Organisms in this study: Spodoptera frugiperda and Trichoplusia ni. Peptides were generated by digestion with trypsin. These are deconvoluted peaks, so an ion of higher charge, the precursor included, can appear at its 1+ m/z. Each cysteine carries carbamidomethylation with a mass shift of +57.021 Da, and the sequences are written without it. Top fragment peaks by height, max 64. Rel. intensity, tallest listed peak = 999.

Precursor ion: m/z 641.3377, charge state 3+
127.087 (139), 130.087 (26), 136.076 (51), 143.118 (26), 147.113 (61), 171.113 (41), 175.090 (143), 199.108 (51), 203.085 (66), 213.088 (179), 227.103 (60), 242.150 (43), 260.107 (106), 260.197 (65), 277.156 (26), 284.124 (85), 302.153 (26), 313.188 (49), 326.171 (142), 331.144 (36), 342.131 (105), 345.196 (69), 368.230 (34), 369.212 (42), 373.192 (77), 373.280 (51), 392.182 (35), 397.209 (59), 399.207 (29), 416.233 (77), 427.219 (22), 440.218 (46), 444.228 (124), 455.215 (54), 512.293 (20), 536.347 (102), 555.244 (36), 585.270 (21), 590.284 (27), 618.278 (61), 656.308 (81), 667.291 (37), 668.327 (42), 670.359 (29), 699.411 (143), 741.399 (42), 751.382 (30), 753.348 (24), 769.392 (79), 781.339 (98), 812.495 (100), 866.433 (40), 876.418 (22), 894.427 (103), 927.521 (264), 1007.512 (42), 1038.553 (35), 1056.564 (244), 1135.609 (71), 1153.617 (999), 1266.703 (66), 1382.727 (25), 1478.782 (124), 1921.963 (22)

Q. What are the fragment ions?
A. 147.113 y1, 260.197 y2, 373.280 y3, 536.347 y4, 699.411 y5, 812.495 y6, 927.521 y7, 1056.564 y8, 1153.617 y9, 1266.703 y10, 1478.782 y12, 203.085 b2, 260.107 b3, 373.192 b4, 444.228 b5, 656.308 b7, 769.392 b8, 130.087 y1-NH3, 1038.553 y8-H2O, 1135.609 y9-H2O, 751.382 b8-H2O, 175.090 a2, 345.196 a4, 416.233 a5, 741.399 a8, 143.118 GL-CO internal, 171.113 GL internal, 199.108 PE-CO internal, 213.088 PD internal, 227.103 PE internal, 242.150 GLA internal, 277.156 LY internal, 284.124 APD internal, 302.153 MGL internal, 326.171 PDL internal, 342.131 PED internal, 392.182 DLY internal, 397.209 LAPD internal, 440.218 LYY internal, 455.215 DLPE internal, 555.244 DLYY internal, 618.278 PEDLY internal, 667.291 PDLPED internal, 781.339 PEDLYY internal, 136.076 immonium Y

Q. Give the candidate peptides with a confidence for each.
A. {"AMGLAPDLPEDLYYLIK": "99%"}

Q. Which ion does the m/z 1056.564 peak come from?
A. m/z 1056.564, ion y8, the last 8 residues (EDLYYLIK), charge 1+.

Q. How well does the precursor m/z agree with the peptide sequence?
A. The error is +0.3 ppm relative to the theoretical m/z of 641.3375.